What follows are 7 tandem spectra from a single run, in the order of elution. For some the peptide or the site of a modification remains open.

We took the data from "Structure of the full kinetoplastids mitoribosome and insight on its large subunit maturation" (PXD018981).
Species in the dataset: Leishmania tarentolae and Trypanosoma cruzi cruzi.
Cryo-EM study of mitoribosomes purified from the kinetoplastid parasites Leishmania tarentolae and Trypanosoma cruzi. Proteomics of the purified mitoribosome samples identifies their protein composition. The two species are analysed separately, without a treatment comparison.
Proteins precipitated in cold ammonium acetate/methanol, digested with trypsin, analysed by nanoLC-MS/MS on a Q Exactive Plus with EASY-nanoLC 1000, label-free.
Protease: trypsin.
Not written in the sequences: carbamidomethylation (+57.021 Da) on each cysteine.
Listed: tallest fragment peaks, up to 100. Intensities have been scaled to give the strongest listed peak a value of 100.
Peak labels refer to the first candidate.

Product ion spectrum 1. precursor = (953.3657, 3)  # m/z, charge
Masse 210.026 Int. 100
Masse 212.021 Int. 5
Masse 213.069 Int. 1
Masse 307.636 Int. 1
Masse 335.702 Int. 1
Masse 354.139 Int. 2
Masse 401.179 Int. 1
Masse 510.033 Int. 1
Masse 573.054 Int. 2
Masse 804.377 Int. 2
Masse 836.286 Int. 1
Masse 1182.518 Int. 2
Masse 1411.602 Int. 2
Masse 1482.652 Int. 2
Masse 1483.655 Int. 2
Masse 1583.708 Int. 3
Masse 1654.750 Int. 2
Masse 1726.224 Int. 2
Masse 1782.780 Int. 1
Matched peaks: nothing assigned
Proposed peptide: not identified

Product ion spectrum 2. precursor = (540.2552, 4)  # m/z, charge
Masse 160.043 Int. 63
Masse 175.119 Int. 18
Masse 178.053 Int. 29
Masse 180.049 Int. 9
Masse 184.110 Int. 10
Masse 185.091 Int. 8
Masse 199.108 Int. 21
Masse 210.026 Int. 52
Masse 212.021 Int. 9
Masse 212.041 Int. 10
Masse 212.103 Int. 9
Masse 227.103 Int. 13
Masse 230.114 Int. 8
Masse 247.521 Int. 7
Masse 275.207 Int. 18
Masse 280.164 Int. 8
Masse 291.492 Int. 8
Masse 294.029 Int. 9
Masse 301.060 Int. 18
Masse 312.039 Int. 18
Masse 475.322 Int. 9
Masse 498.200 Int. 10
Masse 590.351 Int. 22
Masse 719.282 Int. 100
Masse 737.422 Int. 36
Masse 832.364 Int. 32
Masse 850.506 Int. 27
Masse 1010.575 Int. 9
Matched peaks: nothing assigned
Proposed peptide: not identified

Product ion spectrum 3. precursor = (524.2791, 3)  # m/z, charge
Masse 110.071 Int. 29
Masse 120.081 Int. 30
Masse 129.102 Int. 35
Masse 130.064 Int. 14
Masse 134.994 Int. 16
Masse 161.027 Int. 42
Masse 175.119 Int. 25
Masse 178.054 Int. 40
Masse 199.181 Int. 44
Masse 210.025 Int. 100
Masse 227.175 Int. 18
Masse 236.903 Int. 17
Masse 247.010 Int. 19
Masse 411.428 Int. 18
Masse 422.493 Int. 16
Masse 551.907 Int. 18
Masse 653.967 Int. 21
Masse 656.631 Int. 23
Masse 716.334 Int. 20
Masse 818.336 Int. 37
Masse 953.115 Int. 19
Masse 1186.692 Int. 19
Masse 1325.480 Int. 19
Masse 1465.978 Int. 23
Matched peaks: nothing assigned
Proposed peptide: unknown

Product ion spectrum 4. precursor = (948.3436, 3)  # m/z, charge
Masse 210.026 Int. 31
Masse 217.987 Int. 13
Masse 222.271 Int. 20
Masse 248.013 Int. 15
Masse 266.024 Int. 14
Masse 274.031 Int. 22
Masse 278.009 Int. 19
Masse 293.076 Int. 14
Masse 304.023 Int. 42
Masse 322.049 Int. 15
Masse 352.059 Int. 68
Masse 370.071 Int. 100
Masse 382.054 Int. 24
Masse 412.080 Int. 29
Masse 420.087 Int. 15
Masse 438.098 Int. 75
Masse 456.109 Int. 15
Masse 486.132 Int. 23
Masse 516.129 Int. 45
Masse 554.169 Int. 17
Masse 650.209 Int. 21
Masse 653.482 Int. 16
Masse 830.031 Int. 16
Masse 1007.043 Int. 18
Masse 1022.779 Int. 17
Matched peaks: nothing assigned
Proposed peptide: no confident match

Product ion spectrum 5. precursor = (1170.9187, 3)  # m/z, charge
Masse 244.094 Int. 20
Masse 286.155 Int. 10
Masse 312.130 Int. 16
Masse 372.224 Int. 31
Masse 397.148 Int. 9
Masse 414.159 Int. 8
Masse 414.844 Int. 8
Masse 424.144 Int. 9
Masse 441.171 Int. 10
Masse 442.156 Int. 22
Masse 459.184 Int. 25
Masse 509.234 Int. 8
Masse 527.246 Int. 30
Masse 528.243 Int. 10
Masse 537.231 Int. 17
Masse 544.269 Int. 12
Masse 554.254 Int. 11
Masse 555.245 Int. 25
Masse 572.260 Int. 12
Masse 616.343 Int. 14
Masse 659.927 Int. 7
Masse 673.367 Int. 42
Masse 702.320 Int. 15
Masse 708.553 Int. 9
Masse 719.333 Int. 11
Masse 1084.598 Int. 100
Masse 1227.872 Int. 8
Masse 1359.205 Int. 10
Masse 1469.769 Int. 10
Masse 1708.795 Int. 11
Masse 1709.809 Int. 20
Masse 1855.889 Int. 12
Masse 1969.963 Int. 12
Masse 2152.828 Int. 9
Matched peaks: nothing assigned
Proposed peptide: no peptide assigned

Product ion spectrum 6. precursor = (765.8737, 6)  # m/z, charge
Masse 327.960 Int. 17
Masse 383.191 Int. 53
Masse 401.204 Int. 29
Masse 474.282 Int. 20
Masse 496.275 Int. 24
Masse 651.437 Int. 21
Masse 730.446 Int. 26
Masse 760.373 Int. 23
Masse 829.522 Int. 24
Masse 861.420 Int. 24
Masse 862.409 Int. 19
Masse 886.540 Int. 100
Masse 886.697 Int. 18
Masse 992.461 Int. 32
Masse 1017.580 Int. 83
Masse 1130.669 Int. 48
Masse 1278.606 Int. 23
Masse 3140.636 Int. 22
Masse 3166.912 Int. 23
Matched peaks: nothing assigned
Proposed peptide: none found

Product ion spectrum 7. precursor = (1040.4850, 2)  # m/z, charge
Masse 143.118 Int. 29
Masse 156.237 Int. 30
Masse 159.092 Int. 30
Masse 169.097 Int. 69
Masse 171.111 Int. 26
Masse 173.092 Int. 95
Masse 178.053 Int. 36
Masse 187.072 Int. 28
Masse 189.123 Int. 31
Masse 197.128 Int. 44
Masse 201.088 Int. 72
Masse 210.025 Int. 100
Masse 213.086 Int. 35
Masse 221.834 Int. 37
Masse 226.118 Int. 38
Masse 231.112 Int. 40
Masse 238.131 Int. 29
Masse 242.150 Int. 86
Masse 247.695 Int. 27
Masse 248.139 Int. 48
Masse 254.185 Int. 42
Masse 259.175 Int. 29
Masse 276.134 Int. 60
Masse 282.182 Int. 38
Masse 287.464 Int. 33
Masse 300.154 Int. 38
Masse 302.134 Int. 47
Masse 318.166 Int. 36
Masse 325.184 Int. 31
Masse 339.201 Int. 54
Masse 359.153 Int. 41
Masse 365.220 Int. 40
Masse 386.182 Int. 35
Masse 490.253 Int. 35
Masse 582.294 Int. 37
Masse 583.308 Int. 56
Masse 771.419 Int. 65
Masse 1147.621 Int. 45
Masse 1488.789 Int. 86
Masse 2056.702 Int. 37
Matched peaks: nothing assigned
Proposed peptide: none found